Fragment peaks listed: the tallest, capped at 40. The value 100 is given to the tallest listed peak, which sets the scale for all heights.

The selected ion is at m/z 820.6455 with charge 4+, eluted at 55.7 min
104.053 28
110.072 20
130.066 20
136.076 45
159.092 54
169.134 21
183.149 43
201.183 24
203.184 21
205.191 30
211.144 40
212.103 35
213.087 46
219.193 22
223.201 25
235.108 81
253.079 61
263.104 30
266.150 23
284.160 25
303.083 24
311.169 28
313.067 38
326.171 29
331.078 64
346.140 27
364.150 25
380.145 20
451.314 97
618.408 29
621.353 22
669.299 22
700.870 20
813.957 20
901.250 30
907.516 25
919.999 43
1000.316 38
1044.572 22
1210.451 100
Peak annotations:
y1 451.314
y5 907.516
y6 1044.572
y9++ 700.870
y11++ 813.957
y13++ 919.999
b2 263.104
b3 364.150
b3-H2O 346.140
a2 235.108
internal PVN 311.169
internal PDL 326.171
internal TYD 380.145
internal PVNWGD 669.299
immonium M 104.053
immonium H 110.072
immonium Y 136.076
immonium W 159.092
Best hit: DFTYDPVNWGDMPDLINELHNDNIK[iTRAQ8plex] (90%)
Mods: an iTRAQ 8-plex tag on K25 | Elemental formula: C139[13C]7H215N36[15N]O47S | Monoisotopic mass: 3278.5497 Da | Precursor mass error: +1.0 ppm | Explained intensity: 45% | Protein's organism: Penaeus vannamei | Order taken from the database: D1-F2, Y4-M12, P13-D14, N17-L19, N21-I24

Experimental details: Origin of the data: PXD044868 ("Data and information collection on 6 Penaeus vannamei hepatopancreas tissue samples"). The sample was sourced from Penaeus vannamei. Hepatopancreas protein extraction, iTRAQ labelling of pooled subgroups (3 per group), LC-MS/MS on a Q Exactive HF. Experimental condition: material: hepatopancreas; treatment: white spot syndrome virus infection; time: 12 h post infection. The sample was digested using trypsin. The experiment used Q Exactive HF as its mass spectrometer.